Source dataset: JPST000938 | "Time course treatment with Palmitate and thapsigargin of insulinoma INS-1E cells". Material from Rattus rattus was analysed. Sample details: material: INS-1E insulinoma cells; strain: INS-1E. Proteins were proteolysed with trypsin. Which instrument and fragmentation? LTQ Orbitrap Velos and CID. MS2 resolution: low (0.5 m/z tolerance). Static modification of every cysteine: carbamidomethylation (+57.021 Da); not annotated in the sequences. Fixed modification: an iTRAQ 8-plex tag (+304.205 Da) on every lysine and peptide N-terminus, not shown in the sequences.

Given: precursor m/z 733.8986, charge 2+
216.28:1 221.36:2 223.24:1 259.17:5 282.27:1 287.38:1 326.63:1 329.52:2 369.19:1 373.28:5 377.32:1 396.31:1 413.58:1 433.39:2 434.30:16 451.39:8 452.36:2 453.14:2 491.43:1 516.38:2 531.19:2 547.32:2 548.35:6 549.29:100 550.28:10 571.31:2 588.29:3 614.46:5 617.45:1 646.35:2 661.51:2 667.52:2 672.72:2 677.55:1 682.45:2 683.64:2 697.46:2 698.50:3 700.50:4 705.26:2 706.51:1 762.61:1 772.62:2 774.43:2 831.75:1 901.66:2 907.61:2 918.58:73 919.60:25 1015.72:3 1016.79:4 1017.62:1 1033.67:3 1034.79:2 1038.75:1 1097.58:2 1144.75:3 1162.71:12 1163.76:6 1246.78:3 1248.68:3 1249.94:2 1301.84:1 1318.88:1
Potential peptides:
1. EDPSGPEK - 0.90
Modifications: only the fixed ones | Chemical formula: C49[13C]14H103N15[15N]2O22 | Calculated mass: 1465.7874 Da | Mass error: -3.2 ppm | Share of listed intensity explained: 66% | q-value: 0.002 | Stretches of unproven order: P3-E7
Fragment ions:
b1: 434.30
y1: 451.39
y1 isotope: 452.36
b2-H2O: 531.19
b2: 549.29
b2 isotope: 550.28
y6: 918.58
y6 isotope: 919.60
y7-H2O: 1015.72
y7: 1033.67
y7 isotope: 1034.79